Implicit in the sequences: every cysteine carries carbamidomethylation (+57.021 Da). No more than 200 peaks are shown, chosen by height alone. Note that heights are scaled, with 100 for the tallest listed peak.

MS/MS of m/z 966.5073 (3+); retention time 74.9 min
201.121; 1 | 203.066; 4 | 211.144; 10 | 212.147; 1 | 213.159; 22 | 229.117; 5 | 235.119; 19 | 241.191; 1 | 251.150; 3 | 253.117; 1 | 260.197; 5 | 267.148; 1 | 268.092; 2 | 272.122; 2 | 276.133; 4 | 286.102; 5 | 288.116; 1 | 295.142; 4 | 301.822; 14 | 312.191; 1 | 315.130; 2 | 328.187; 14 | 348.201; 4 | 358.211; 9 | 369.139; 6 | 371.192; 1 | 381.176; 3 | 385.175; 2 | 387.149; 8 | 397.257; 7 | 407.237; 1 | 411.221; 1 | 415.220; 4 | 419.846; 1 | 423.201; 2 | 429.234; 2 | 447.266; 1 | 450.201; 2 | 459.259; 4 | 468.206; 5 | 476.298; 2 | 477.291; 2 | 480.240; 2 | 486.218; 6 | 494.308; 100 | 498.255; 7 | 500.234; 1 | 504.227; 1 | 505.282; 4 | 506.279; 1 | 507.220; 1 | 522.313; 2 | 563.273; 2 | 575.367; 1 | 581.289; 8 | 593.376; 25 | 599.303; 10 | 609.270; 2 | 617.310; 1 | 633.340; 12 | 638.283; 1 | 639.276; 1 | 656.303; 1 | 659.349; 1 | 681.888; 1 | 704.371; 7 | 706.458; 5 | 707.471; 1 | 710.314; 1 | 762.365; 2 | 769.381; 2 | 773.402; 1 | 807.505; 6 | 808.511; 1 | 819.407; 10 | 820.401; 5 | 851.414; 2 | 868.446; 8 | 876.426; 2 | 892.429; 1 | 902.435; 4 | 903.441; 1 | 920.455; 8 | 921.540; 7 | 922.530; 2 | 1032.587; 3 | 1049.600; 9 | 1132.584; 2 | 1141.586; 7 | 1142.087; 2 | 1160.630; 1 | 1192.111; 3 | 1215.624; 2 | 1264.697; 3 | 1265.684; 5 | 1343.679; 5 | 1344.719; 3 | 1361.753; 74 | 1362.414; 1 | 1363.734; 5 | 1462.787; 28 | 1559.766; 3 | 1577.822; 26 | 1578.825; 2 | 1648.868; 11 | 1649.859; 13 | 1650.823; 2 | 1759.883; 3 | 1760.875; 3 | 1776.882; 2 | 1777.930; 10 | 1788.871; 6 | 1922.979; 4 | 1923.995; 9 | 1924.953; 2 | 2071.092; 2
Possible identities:
1) VIDSTTPLFFQADTPSQQNTIVPHLK (prob. 99%)
Mods: none
Elemental formula: C131H205N33O41
Calculated monoisotopic mass: 2896.4971 Da
Matched intensity: 72%
Bond coverage: 19 of 25
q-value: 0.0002
Species: Sordaria macrospora
Neutral mass: 2896.500 Da
Specificity: one end was not made by the enzyme
Stretches of unproven order: V1-I2, P7-L8, F10-Q11, S16-Q17, L25-K26
Peak assignments: 494.308 is y4; 1361.753 is y12; 1462.787 is y13; 1577.822 is y14; 593.376 is y5; 213.159 is b2; 235.119 is internal PH; 328.187 is b3; 1649.859 is y15 iso1; 633.340 is internal PLFFQ; 1648.868 is y15; 211.144 is internal PL; 599.303 is b6-H2O; 1923.995 is y17; 1049.600 is y9; 358.211 is internal PLF; 397.257 is y3; 921.540 is y8; 704.371 is internal PLFFQA; 498.255 is b5-H2O; 807.505 is y7; 260.197 is y2; 229.117 is internal ID; 706.458 is y6; 415.220 is b4; 276.133 is internal FQ; 203.066 is internal DS; 505.282 is internal PLFF; 295.142 is internal FF; 459.259 is internal TPLF; 348.201 is internal PHL; 251.150 is internal HL; 1760.875 is y16-NH3 iso1; 1264.697 is y11; 1344.719 is y12-NH3; 1759.883 is y16-NH3; 1032.587 is y9-NH3; 1132.584 is y20-NH3²⁺; 1578.825 is y14 iso1; 476.298 is y4-H2O; 2071.092 is y18; 423.201 is internal FFQ; 315.130 is internal QAD; 617.310 is b6; 201.121 is internal ID-CO; 1160.630 is y10-NH3; 312.191 is internal TPL; 288.116 is internal ADT; 267.148 is internal FF-CO; 656.303 is internal PSQQNT; 212.147 is internal PL iso1; 808.511 is y7 iso1

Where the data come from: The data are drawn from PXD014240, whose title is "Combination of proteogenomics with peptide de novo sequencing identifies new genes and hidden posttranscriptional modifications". The sample material stems from Sordaria macrospora. Sample conditions: strain: R19027 (wild type); genotype: wild type; genome: PRJNA391581; material: mycelium; time: 7 days; medium: BMM liquid medium; method: trypsin digestion, pH 8. Enzymatic digestion was performed using trypsin.